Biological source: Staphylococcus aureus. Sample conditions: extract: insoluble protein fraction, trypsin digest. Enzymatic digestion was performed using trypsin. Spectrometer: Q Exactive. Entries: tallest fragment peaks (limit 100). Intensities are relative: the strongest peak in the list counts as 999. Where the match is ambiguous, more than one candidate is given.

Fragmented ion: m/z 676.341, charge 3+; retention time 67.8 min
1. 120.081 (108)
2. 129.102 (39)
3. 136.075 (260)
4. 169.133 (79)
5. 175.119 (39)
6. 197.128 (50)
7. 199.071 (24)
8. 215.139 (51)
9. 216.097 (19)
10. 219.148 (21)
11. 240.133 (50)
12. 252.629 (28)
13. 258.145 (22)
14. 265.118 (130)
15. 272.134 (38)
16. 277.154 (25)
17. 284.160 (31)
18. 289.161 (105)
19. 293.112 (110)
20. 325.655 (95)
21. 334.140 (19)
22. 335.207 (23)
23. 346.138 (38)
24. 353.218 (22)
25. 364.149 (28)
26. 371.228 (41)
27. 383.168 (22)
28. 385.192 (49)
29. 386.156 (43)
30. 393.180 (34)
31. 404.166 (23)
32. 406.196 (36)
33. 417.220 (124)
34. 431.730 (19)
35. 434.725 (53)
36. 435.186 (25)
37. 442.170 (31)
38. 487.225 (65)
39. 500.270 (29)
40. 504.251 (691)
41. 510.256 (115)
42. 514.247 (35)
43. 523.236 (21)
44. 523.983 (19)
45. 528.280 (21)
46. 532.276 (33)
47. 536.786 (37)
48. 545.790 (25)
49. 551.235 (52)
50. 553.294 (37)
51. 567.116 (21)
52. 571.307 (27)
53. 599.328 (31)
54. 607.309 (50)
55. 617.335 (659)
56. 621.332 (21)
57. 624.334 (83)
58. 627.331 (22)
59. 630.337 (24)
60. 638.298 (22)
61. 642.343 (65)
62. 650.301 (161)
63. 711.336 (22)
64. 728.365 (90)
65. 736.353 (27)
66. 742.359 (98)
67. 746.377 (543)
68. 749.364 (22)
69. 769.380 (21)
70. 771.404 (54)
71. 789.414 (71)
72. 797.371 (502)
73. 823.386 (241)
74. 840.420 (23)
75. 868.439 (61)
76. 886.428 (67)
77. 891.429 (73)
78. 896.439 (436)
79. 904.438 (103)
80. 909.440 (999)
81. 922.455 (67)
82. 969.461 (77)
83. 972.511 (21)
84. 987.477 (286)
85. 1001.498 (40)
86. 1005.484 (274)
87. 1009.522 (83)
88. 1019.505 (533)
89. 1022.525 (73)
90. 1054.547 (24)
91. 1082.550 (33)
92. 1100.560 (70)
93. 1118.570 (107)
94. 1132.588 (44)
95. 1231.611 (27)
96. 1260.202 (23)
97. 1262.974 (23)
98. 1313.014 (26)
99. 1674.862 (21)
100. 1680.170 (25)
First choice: EKLEAAFDTIYELSQNR (confidence 0.99)
Modifications: none | Cleavages seen: 15 of 16 | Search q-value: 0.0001 | From protein: NAD-specific glutamate dehydrogenase (gluD, Q99VD0) | Protein's organism: Staphylococcus aureus | Observed mass: 2026.001 Da | Order taken from the database: E1-K2
Annotated peaks: 120.081 (immonium F), 136.075 (immonium Y), 175.119 (y1+), 197.128 (internal TI-H2O), 215.139 (internal TI), 216.097 (internal SQ), 240.133 (b2-H2O+), 252.629 (y4++), 258.145 (b2+), 265.118 (internal YE-CO), 272.134 (y2-NH3+), 277.154 (b5-H2O++), 289.161 (y2+), 293.112 (internal YE), 334.140 (internal AFD), 346.138 (internal FDT-H2O), 353.218 (b3-H2O+), 364.149 (internal FDT), 371.228 (b3+), 406.196 (internal IYE), 417.220 (y3+), 435.186 (internal AFDT), 487.225 (y4-NH3+), 500.270 (b4+), 504.251 (y4+), 553.294 (b5-H2O+), 571.307 (b5+), 599.328 (y5-H2O+), 617.335 (y5+), 624.334 (b6-H2O+), 642.343 (b6+), 728.365 (y6-H2O+), 746.377 (y6+), 771.404 (b7-H2O+), 789.414 (b7+), 886.428 (b8-H2O+), 891.429 (y7-H2O+), 904.438 (b8+), 909.440 (y7+), 987.477 (b9-H2O+), 1005.484 (b9+), 1022.525 (y8+), 1100.560 (b10-H2O+), 1118.570 (b10+)